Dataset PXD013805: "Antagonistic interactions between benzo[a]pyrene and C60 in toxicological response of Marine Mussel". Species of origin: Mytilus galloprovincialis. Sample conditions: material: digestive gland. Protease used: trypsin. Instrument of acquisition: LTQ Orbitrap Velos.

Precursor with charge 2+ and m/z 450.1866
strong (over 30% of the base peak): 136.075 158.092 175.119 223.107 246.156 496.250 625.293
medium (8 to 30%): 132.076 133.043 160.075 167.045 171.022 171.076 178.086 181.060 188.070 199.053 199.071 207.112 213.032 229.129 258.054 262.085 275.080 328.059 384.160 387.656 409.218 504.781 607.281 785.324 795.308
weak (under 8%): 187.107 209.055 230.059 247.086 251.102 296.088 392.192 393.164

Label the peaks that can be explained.
y4 496.250, y5 625.293, immonium Y 136.075, y1 175.119, int(SY-CO) 223.107, y2 246.156, y1-NH3 158.092, y3 409.218, y5-H2O 607.281, y2-NH3 229.129, b2 275.080, y6 785.324, immonium C(cam) 133.043, b2-NH3 258.054, y6-H2O^2 384.160, y6^2 393.164, int(SY) 251.102, a2 247.086, y3-NH3 392.192

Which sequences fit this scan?
NC[+57.0215]ESYAR
How sure: 99%
Not ruled out: none

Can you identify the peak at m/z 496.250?
mz=496.250; ion=y4; description=the last 4 residues (SYAR), charge 1+

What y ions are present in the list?
y1, y2, y3, y4, y5 and y6.

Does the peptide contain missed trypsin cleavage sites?
None were missed.

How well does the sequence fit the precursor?
A theoretical m/z of 450.1874 puts the error at -1.9 ppm.